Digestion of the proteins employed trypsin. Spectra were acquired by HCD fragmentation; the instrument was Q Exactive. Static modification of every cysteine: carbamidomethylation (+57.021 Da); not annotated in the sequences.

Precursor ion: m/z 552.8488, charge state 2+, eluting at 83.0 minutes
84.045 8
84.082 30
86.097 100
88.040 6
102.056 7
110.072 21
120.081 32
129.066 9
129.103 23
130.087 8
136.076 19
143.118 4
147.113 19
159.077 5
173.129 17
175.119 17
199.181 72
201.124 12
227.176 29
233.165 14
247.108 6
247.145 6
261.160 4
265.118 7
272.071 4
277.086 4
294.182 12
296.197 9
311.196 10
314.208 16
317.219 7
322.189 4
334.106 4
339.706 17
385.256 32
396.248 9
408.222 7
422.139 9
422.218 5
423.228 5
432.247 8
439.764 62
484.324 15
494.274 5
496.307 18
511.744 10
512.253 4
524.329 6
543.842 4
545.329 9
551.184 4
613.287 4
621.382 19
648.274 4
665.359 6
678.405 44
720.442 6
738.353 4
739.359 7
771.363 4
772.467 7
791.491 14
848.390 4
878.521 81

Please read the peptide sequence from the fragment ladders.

Precursor m/z 552.8488, charge 2+, neutral mass 1103.683 Da.

y series read C-terminus first; origin at water plus a proton (19.018):
y1 175.119: +156.101 = R
y3 385.256: +210.137 = a gap (could be L/I + P, in either order)
y4 484.324: +99.068 = V
y6 678.405: +194.081 = a gap (could be G + H, in either order)
y7 791.491: +113.086 = L/I
y8 878.521: +87.030 = S
MH+ - last y ion: 226.17 = a mass that would fit L/I + L/I

The b series is read from the N-terminus and starts from a proton (1.007):
b2 227.176: +226.169 = a mass that would fit L/I + L/I
b3 314.208: +87.032 = S
b ion 720.442: +406.234 = an open gap
From the final b ion to the whole peptide (MH+ minus water): 366.24 = an open gap

What the steps support is [gap 226.169]SL[gap 194.081]V[gap 210.137]R; they leave the rest open. Leu and Ile weigh the same, so both are written L.

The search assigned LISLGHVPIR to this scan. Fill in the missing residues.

LI weighs 226.168, for the gap of 226.169.
GH weighs 194.080, for the gap of 194.081.
PI weighs 210.137, for the gap of 210.137.
Whole peptide: calculated 1103.682 Da, measured 1103.683.

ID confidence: 99%
Explained peaks: immonium L/I 86.097; y8 878.521; a2 199.181; y8^2 439.764; y6 678.405; y3 385.256; b2 227.176; immonium H 110.072; y9^2 496.307; y1 175.119; y6^2 339.706; IS-CO internal 173.129; b3 314.208; y4 484.324; y7 791.491; IS internal 201.124; y5^2 311.196; b3-H2O 296.197; y7^2 396.248; b7 720.442; parent-H2O^2 543.842
Probably mixed in: DAM(ox)NLLDGIK/2 at m/z 553.28, with y1 147.113; y3 317.219; b3 334.106; y4 432.247; y5 545.329